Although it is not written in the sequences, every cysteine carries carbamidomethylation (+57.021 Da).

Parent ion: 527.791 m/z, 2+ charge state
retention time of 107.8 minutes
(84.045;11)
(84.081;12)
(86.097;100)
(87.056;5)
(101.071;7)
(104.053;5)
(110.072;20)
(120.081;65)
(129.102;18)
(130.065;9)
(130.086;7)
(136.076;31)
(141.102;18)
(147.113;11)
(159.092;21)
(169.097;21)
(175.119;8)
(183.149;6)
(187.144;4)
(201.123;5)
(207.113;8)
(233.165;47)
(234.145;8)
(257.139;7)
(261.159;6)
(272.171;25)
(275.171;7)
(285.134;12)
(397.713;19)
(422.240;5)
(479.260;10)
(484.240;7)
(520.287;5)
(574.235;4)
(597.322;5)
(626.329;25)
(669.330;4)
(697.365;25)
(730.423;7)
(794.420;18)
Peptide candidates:
1. LFPAFGFGAK | confident
Modified residues: none
Formula: C54H75N11O11
Theoretical neutral mass: 1053.5648 Da
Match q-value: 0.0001
Source protein: Cpne1 protein (CPNE1, E6ZGF6)
Species: Dicentrarchus labrax
Observed mass: 1053.567 Da
Order not shown by the fragments: L1-F2, G8-A9
Peak annotations:
ion	m/z
Imm-K-17	84.081
Imm-L/I	86.097
Imm-F	120.081
y1-18	129.102
y1-17	130.086
internal-PA-28	141.102
y1	147.113
internal-PA	169.097
y2-17	201.123
a2	233.165
b2	261.159
y3	275.171
y8(2+)	397.713
y4	422.240
y5	479.260
y6	626.329
y7	697.365
y8	794.420

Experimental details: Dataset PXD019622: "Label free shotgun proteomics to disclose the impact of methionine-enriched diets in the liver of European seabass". The sample material stems from Dicentrarchus labrax. The protein sample was treated with trypsin for digestion. Spectra from Q Exactive.